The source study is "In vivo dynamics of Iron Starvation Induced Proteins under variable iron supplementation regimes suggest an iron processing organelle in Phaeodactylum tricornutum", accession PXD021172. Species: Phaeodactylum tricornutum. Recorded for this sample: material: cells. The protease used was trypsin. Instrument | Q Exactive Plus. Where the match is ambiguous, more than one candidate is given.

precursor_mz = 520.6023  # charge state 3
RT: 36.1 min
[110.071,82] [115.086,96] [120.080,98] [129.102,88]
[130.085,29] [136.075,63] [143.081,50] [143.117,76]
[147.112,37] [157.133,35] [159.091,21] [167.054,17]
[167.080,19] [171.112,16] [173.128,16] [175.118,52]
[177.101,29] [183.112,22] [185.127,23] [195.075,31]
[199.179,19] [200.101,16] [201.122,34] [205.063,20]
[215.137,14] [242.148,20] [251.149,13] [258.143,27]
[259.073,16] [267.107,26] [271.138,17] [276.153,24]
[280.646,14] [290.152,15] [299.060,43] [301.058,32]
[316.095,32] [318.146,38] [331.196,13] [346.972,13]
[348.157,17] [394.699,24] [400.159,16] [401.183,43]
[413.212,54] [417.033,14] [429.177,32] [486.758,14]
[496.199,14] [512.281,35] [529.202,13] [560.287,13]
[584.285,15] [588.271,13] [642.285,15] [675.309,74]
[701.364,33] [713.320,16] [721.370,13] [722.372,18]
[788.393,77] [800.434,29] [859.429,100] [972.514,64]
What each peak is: imm H = 110.071 | a2 = 115.086 | y1-H2O = 129.102 | y1-NH3 = 130.085 | b2 = 143.081 | GI-CO internal = 143.117 | y1 = 147.112 | LA-CO internal = 157.133 | GI internal = 171.112 | LA internal = 185.127 | AQ internal = 200.101 | M[Oxidation]G internal = 205.063 | y2-H2O = 258.143 | HE internal = 267.107 | b3 = 271.138 | y2 = 276.153 | M[Oxidation]GI internal = 318.146 | ALM[Dioxidation] internal = 348.157 | y6^2 = 394.699 | b4-H2O = 400.159 | y3 = 413.212 | y8^2 = 486.758 | y4 = 512.281 | M[Dioxidation]VHE internal = 529.202 | y5 = 675.309 | b7 = 701.364 | y6 = 788.393 | y7 = 859.429 | y8 = 972.514
Call: AAQM[Oxidation]GILALM[Dioxidation]VHEK
Conf.: 0.90
Not ruled out: none close
Elemental formula: C66H114N18O21S2
Calculated monoisotopic mass: 1558.7847 Da
Precursor error: +0.2 ppm
Explained intensity: 58%
Bonds covered: 10 of 13
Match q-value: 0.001
Neutral mass: 1558.785 Da
Order not fixed by the main ion series: M4-I6